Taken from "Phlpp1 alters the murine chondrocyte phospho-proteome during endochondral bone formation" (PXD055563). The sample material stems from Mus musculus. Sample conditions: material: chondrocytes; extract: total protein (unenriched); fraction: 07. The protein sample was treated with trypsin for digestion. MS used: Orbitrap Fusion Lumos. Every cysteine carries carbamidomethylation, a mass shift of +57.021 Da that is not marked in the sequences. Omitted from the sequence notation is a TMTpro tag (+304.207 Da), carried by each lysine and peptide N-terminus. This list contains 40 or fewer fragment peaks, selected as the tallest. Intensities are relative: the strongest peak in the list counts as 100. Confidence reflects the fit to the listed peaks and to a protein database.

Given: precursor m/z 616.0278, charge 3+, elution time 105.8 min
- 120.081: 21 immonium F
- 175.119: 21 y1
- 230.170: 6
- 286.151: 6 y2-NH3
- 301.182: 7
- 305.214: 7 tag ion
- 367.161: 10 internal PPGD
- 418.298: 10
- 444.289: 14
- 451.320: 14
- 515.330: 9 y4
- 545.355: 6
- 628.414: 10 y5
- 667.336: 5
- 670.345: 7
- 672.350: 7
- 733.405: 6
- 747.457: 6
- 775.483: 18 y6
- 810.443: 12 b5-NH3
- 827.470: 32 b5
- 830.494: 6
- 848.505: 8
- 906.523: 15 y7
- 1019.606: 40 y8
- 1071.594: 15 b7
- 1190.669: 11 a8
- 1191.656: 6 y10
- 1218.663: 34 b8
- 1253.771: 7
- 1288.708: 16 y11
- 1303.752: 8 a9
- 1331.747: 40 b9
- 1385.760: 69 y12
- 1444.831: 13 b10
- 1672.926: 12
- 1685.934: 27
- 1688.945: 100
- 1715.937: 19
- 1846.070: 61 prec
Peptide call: RPPGDIMFLLVQR
Reliability: 99%
Modifications: only the fixed ones; Formula: C78[13C]7H141N21[15N]2O20S; Precursor error: -0.2 ppm; Backbone bonds with an ion: 10 of 12; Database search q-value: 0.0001; Protein match: Ubiquitin carboxyl-terminal hydrolase 39 (Usp39, Q3TIX9); Location: 263-275; Order not fixed by the main ion series: G4-D5, V11-Q12